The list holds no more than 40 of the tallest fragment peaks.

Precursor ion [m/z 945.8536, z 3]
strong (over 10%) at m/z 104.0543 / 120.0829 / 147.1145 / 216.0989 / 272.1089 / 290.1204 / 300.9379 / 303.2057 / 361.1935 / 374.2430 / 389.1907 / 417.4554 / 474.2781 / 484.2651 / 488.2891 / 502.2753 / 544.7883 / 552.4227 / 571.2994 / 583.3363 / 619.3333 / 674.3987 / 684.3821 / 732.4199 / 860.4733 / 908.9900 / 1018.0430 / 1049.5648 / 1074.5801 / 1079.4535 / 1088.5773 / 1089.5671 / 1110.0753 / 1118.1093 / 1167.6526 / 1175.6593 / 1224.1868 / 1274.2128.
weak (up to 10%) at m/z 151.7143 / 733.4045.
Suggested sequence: GTMVIVSIFARPITFNPMQLMNAGVK
Certainty: secure
PTMs: none
Elemental formula: C128H211N33O33S3
Error: +13.4 ppm
Bond coverage: 16 of 25
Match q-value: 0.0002
Peak labels: imm. M at 104.0543, imm. F at 120.0829, y1 at 147.1145, b3-H2O at 272.1089, b3 at 290.1204, y3 at 303.2057, a4 at 361.1935, y4 at 374.2430, b4 at 389.1907, a5 at 474.2781, b5-H2O at 484.2651, y5 at 488.2891, b5 at 502.2753, y10++ at 544.7883, b6-H2O at 583.3363, y6 at 619.3333, y7 at 732.4199, y8 at 860.4733, y16++ at 908.9900, y18++ at 1018.0430, y19++ at 1074.5801, y10 at 1088.5773, y20++ at 1118.1093, y21++ at 1167.6526, b11 at 1175.6593, y22++ at 1224.1868

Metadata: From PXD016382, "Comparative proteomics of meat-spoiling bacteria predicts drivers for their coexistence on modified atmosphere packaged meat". Experimental condition: material: bacterial cells; medium: meat simulation medium; time: exponential growth phase. Digest: trypsin. Instrument: Q Exactive HF-X; fragmentation: HCD.